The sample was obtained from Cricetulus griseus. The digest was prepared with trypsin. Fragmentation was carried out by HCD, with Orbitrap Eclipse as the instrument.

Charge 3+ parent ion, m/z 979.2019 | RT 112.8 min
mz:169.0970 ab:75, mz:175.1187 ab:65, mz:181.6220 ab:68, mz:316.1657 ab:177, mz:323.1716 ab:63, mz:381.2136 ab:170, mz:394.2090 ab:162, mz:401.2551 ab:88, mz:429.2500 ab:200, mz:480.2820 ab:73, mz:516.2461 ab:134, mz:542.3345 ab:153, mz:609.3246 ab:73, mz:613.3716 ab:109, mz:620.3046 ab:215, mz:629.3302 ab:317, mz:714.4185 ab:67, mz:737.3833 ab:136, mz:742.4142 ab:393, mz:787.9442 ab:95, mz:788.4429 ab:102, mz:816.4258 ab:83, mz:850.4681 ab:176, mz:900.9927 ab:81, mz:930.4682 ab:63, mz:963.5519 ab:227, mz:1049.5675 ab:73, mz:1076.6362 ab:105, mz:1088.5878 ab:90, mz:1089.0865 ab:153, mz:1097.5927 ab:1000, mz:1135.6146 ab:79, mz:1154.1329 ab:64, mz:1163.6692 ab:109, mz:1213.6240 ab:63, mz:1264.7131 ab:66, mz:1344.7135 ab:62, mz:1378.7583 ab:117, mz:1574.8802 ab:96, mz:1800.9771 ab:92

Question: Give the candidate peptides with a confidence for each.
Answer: AEPAFILPPQAPEPVNTSILLQEVYAK (almost certain)

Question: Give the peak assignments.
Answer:
int(PA) 169.0970
int(PAF) 316.1657
int(PPQ) 323.1716
y3 381.2136
int(PPQA) 394.2090
int(PAFI) 429.2500
y4 480.2820
b5 516.2461
int(PAFIL) 542.3345
y5 609.3246
int(PPQAPE) 620.3046
b6 629.3302
a7 714.4185
y6 737.3833
b7 742.4142
y14^2 787.9442
y14^2 M+1 788.4429
y7 850.4681
y16^2 900.9927
y8 963.5519
y9 1076.6362
y20-18^2 1088.5878
y20-17^2 1089.0865
y20^2 1097.5927
b11 1135.6146
y21^2 1154.1329
y10 1163.6692
y11 1264.7131
y12 1378.7583
y14 1574.8802
y16 1800.9771

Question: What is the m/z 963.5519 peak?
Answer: The peak at m/z 963.5519 belongs to y8, i.e. the last 8 residues (LLQEVYAK), charge 1+.

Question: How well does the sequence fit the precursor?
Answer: Theoretical m/z 979.1987; mass error +3.3 ppm.